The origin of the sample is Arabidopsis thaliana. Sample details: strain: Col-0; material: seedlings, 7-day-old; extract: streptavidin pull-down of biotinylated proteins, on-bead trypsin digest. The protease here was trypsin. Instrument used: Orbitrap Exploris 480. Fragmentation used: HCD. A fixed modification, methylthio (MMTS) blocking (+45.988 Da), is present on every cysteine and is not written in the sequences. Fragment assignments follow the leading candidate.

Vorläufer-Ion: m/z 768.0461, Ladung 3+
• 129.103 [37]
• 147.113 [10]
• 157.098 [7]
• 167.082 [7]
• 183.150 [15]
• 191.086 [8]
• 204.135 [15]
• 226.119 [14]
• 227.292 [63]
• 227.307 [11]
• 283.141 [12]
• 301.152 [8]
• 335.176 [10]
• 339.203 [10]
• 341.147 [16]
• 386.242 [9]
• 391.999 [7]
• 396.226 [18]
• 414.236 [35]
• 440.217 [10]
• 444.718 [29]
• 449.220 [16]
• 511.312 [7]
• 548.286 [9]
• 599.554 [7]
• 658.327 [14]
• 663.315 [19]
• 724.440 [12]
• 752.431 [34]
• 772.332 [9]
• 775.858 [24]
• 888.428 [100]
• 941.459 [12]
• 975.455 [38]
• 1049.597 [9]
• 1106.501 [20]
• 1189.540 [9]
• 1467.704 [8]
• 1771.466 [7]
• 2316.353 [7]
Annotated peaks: 147.113: y1, 204.135: y2, 335.176: y3, 449.220: y4, 548.286: y5, 663.315: y6, 888.428: y8, 444.718: y8^2+, 975.455: y9, 1106.501: y10, 775.858: y14^2+, 301.152: b3, 414.236: b4, 752.431: b8, 1049.597: b11, 129.103: y1-H2O, 1189.540: y11-CH4SO, 283.141: b3-H2O, 396.226: b4-H2O, 386.242: a4, 724.440: a8, 226.119: PQ internal, 339.203: PLGA internal, 341.147: PQD internal, 440.217: PQDV internal
Match: GDKLPLGAPSLM[+15.9949]MSPQDVNMGK
Probability: 98%
Alternatives: -
Modifications: oxidation on M12
Chemical formula: C97H164N26O32S3
Monoisotopic mass: 2301.1167 Da
Precursor mass error: -0.1 ppm
Bonds covered: 13 of 21
Residues whose order the peaks leave open: G1-K3, P5-A8, P9-L11, P15-Q16